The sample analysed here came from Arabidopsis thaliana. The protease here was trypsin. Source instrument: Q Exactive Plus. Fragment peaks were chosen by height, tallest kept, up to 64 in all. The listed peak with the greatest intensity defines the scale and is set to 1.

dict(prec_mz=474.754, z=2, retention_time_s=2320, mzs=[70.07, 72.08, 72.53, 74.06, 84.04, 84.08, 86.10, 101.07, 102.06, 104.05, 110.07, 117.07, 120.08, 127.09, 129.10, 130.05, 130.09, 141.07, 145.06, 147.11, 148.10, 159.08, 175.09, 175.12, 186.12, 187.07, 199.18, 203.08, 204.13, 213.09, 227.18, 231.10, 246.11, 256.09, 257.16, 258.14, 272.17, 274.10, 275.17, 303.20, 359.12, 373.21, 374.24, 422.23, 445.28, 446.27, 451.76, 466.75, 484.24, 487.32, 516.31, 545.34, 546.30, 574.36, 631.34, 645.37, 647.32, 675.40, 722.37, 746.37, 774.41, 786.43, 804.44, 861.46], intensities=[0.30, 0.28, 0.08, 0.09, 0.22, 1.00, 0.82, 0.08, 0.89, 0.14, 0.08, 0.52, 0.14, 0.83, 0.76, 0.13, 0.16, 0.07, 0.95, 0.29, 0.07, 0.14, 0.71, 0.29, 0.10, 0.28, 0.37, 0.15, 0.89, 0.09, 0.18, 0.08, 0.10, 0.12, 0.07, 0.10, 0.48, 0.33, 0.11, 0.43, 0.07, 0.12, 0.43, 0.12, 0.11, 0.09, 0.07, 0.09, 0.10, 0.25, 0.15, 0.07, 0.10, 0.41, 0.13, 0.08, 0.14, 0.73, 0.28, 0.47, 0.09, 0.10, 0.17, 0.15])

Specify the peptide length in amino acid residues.
10 amino acid residues.

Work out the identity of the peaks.
147.11: y1 +K | 204.13: y2 +G | 303.20: y3 +V | 374.24: y4 +A | 487.32: y5 +L | 574.36: y6 +S | 675.40: y7 +T | 804.44: y8 +E | 861.46: y9 +G | 145.06: b2 +SG | 274.10: b3 +E | 129.10: y1-H2O | 130.09: y1-NH3 | 186.12: y2-H2O | 786.43: y8-H2O | 422.23: y9-H2O^2 | 256.09: b3-H2O | 117.07: a2 | 246.11: a3 | 159.08: int GE-CO | 187.07: int GE | 213.09: int ET-H2O | 231.10: int ET | 373.21: int TSLA | 72.08: immonium V | 74.06: immonium T | 84.04: immonium E-H2O | 84.08: immonium K-NH3 | 86.10: immonium L/I | 102.06: immonium E

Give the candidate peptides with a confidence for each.
SGETSLAVGK
Assignment confidence: 99%
Other possibilities: -
Likely interfering peptide: AMDDAGLQK [z=2] - 203.08: b2 | 275.17: y2 | 445.28: y4 | 516.31: y5 | 631.34: y6 | 746.37: y7